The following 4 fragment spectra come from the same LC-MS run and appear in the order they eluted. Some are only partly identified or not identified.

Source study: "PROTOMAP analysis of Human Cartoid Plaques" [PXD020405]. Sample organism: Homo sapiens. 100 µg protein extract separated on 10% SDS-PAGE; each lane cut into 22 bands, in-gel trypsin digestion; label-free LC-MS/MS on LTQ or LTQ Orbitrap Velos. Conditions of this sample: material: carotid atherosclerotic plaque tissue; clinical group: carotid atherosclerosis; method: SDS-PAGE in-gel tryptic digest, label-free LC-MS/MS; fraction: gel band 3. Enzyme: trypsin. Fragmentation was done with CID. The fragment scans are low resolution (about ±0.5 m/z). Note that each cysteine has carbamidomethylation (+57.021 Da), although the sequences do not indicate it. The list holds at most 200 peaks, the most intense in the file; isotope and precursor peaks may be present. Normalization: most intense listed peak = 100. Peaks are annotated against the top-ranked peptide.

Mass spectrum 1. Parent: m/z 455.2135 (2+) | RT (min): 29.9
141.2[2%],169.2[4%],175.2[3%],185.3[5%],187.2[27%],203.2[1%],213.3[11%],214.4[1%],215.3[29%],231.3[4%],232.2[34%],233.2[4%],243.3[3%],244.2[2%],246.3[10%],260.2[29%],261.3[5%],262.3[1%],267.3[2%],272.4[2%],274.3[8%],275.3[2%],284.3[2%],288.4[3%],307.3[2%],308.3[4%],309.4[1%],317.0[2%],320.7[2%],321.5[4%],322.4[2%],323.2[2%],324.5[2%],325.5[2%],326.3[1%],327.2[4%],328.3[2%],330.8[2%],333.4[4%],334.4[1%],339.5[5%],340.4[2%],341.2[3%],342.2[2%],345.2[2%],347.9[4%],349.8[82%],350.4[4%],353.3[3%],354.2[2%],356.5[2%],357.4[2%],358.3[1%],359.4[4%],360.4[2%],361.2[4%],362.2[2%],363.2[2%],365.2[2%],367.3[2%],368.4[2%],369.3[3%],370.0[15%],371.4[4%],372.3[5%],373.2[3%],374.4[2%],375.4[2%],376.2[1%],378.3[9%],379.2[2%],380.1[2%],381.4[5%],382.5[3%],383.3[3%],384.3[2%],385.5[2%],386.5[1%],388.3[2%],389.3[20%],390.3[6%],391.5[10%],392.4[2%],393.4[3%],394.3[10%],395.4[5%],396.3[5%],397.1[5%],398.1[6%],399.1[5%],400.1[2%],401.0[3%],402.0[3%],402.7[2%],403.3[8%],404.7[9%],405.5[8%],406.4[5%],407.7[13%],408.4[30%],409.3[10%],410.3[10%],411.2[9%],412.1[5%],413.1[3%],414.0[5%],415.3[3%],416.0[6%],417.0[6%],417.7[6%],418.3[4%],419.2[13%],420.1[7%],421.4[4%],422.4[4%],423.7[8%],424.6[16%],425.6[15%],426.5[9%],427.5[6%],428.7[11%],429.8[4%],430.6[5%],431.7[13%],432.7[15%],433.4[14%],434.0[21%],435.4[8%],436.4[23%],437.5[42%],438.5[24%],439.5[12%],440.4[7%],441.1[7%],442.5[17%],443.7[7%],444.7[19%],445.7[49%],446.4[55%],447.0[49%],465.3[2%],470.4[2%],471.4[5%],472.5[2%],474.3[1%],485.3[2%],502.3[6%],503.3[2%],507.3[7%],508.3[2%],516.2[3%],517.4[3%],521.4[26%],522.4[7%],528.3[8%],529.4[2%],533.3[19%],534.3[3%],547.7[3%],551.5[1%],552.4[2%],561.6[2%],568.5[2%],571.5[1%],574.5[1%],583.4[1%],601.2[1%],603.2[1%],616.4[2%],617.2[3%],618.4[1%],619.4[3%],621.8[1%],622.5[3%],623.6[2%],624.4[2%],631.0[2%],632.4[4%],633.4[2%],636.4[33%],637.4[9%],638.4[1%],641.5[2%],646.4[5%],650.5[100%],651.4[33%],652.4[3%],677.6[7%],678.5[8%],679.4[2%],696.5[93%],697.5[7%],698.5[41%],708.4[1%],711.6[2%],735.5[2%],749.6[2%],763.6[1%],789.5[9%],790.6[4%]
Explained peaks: none
Top candidate: no reliable match

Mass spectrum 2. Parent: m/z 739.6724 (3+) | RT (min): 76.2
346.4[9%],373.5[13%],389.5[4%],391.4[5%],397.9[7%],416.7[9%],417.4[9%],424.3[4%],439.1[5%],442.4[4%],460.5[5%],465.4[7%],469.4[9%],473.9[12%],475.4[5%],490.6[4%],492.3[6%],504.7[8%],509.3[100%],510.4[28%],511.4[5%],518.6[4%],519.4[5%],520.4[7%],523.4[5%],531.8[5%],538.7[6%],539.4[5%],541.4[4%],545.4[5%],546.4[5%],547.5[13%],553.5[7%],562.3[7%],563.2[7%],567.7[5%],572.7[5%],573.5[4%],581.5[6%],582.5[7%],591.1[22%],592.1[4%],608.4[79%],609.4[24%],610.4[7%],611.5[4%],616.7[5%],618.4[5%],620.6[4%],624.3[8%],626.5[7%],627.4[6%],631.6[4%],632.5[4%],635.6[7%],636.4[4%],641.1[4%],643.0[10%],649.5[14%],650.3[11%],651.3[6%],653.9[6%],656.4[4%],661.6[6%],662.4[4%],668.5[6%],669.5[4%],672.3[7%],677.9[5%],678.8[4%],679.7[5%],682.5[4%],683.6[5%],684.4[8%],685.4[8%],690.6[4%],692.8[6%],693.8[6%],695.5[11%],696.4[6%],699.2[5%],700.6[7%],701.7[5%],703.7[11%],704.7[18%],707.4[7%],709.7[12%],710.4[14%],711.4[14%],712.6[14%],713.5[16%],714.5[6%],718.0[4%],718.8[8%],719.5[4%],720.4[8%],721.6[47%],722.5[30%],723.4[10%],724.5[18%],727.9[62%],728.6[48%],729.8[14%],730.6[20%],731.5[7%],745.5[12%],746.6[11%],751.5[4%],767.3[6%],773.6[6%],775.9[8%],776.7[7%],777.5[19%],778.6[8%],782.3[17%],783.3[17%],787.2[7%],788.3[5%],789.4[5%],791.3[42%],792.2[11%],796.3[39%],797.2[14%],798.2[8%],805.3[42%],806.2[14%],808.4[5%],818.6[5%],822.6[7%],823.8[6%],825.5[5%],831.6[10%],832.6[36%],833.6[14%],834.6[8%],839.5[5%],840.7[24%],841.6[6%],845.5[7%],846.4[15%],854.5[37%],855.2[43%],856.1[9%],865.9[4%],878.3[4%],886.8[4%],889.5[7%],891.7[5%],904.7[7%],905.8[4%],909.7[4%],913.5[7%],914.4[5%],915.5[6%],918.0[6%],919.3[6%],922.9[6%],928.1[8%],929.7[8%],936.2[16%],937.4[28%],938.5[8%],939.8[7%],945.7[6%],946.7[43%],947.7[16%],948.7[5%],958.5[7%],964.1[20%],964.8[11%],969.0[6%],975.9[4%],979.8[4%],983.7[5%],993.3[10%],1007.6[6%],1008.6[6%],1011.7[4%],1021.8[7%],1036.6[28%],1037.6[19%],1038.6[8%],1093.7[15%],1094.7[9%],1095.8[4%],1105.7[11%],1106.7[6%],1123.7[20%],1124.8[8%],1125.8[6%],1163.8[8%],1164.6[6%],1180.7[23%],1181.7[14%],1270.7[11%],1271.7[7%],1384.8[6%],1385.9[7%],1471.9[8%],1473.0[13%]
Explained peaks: 346.4 y3, 509.3 y4, 608.4 y5, 745.5 y6, 832.6 y7, 946.7 y8, 473.9 y8^2+, 1093.7 y9, 547.5 y9^2+, 1180.7 y10, 591.1 y10^2+, 720.4 y12^2+, 391.4 b3, 520.4 b4, 649.5 b5, 777.5 b6, 937.4 b7, 469.4 b7^2+, 1036.6 b8, 1123.7 b9, 1270.7 b10, 1384.8 b11, 805.3 b13^2+, 854.5 b14^2+, 936.2 b15^2+, 993.3 b16^2+, 796.3 b13-H2O^2+, 510.4 y4 isotope, 609.4 y5 isotope, 778.6 b6 isotope, 833.6 y7 isotope, 938.5 b7 isotope, 947.7 y8 isotope, 1037.6 b8 isotope, 1094.7 y9 isotope, 1124.8 b9 isotope, 1181.7 y10 isotope, 1271.7 b10 isotope, 1385.9 b11 isotope
Top candidate: SFREEQCVSFNSHVYNGR with an M+1 precursor, probability 0.99

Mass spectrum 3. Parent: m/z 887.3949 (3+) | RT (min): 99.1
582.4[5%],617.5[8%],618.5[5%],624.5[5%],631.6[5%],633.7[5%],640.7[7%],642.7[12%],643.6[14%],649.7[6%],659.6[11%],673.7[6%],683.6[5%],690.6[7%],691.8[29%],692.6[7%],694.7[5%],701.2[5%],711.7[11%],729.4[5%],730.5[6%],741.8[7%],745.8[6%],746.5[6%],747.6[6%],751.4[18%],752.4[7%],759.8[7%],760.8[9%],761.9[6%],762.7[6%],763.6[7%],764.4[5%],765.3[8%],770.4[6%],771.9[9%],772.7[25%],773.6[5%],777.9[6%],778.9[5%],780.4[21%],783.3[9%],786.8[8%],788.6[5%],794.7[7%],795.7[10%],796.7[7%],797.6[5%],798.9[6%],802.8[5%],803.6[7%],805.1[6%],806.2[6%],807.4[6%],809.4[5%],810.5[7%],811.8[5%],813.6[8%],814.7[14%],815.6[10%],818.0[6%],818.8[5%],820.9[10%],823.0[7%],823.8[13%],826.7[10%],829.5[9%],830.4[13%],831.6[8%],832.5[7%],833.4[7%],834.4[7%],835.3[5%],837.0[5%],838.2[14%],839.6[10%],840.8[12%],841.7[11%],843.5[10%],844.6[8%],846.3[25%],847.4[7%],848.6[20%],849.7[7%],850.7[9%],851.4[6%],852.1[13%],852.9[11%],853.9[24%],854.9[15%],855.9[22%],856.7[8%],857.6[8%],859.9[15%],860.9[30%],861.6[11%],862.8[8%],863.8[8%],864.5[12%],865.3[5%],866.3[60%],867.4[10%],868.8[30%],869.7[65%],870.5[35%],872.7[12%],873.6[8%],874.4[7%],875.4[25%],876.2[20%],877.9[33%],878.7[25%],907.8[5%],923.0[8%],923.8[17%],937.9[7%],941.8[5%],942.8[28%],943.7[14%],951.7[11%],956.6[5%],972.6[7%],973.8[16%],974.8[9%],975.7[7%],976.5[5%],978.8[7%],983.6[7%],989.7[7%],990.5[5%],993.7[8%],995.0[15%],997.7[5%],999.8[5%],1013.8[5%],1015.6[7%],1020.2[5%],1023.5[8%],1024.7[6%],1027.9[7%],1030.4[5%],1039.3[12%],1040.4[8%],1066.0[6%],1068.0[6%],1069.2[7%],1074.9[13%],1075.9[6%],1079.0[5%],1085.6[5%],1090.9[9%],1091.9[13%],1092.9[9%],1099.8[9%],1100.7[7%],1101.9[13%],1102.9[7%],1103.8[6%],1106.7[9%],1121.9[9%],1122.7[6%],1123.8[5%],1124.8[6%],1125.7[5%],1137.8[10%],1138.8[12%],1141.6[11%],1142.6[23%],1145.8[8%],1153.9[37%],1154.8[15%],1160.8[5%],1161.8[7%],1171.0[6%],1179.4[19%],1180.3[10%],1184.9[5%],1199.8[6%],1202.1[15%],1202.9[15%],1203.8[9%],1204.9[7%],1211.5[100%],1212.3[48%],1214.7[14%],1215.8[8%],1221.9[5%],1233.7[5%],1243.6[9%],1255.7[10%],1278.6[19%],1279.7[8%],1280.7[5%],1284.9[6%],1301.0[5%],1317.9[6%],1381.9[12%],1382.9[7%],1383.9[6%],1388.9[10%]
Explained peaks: 995.0 y17^2+, 1153.9 y20^2+, 1211.5 y21^2+, 1243.6 b22^2+
Top candidate: THDGTCN(deam)NLQHPM(ox)WGASLTAFER, probability 0.30; THDGTCNN(deam)LQHPM(ox)WGASLTAFER, probability 0.20; THDGTCNNLQ(deam)HPM(ox)WGASLTAFER, probability 0.15; THDGTCN(deam)NLQHP(ox)MWGASLTAFER, probability 0.05; something unlisted, probability 0.30

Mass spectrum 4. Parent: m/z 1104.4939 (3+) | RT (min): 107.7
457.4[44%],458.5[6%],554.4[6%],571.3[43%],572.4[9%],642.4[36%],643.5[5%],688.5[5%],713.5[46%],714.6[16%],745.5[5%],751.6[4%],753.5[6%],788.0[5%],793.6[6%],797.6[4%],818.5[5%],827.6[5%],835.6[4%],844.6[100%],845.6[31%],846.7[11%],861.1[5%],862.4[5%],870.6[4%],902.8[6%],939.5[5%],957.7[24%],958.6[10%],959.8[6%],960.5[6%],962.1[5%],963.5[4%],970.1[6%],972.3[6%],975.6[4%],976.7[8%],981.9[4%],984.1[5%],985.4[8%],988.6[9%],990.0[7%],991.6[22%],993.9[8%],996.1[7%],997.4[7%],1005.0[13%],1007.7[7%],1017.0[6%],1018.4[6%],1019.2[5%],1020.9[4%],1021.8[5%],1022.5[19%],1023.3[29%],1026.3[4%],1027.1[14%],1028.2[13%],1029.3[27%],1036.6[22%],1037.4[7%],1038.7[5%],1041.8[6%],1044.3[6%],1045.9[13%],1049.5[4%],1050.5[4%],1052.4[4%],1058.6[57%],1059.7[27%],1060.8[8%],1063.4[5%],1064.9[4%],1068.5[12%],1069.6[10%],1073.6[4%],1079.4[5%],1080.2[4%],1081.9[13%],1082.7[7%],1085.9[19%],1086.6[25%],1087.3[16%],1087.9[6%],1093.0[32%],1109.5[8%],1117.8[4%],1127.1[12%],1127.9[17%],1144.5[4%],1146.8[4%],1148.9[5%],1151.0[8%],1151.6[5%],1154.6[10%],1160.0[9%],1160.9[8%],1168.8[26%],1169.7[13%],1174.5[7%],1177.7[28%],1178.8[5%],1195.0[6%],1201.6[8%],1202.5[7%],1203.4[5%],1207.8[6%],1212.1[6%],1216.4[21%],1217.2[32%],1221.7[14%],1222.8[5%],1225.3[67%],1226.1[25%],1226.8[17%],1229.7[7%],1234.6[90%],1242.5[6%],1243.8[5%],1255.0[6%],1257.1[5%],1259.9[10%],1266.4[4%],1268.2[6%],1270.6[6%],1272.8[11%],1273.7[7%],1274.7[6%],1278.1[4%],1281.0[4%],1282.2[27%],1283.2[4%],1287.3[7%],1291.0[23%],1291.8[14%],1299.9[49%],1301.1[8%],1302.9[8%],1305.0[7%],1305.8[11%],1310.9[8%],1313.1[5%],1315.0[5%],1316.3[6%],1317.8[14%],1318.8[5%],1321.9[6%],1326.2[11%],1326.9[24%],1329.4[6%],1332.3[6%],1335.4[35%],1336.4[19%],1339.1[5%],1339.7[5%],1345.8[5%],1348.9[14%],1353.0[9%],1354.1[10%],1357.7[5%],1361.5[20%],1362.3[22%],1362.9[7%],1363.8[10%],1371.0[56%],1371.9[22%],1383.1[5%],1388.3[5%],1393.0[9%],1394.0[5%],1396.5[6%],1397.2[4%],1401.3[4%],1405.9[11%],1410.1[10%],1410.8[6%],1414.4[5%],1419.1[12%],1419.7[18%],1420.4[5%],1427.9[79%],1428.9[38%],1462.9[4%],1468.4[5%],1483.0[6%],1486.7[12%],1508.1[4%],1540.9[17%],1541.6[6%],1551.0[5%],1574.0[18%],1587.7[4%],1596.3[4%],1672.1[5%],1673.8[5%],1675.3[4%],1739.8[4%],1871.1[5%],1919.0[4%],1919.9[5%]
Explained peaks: 457.4 y4, 571.3 y5, 642.4 y6, 713.5 y7, 844.6 y8, 957.7 y9, 1058.6 y10, 1221.7 y11, 1282.2 y24^2+, 1405.9 y26^2+, 862.4 b8, 1201.6 b11, 1919.0 b18, 988.6 b19^2+, 1045.9 b20^2+, 1127.9 b21^2+, 1234.6 b23^2+, 1299.9 b24^2+, 1335.4 b25^2+, 1371.0 b26^2+, 1427.9 b27^2+, 1540.9 b29^2+, 554.4 y5-NH3, 939.5 y9-H2O, 1326.9 b25-H2O^2+, 1362.3 b26-H2O^2+, 458.5 y4 isotope, 572.4 y5 isotope, 643.5 y6 isotope, 714.6 y7 isotope, 845.6 y8 isotope, 958.6 y9 isotope, 1059.7 y10 isotope, 1202.5 b11 isotope, 1222.8 y11 isotope, 1919.9 b18 isotope
Top candidate: DLDGTCSLHTTASTLDDDGN(deam)YTIMAANPQGR, probability 0.75; DLDGTCSLHTTASTLDDDGNYTIMAANPQGR with an M+1 precursor, probability 0.05; something unlisted, probability 0.20